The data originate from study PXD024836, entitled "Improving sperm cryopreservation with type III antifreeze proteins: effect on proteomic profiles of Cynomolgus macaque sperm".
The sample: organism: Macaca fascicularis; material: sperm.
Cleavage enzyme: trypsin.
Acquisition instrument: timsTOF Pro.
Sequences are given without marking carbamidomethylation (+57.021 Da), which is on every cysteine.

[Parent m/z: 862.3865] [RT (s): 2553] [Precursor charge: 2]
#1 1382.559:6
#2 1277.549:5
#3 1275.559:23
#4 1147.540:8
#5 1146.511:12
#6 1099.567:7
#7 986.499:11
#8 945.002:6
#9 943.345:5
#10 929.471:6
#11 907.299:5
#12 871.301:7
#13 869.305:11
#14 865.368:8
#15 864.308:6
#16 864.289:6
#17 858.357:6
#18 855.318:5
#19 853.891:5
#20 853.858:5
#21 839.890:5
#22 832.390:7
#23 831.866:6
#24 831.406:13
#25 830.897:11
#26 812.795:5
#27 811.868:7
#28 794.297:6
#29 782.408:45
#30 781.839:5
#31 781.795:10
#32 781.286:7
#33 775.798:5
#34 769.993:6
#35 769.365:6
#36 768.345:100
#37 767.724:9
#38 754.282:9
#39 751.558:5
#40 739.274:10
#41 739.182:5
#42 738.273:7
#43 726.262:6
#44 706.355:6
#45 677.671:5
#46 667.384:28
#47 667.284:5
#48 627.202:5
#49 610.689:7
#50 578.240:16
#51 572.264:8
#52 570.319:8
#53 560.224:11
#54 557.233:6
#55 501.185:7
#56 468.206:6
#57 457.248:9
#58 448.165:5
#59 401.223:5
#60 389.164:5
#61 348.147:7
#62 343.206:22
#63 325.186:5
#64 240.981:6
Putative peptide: TSPYECGFDPLNPAR, almost certain
Modifications: only the fixed ones; Calculated monoisotopic mass: 1722.7672 Da; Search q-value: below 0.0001; Observed mass: 1722.758 Da
Ions assigned: 325.19 internal-PLN | 343.21 y3 | 457.25 y4 | 560.22 b5-H2O | 578.24 b5 | 667.38 y6 | 738.27 b6 | 754.28 internal-PYECGF | 768.35 y13++ | 782.41 y7 | 811.87 y14++ | 929.47 y8 | 986.50 y9 | 1275.56 y11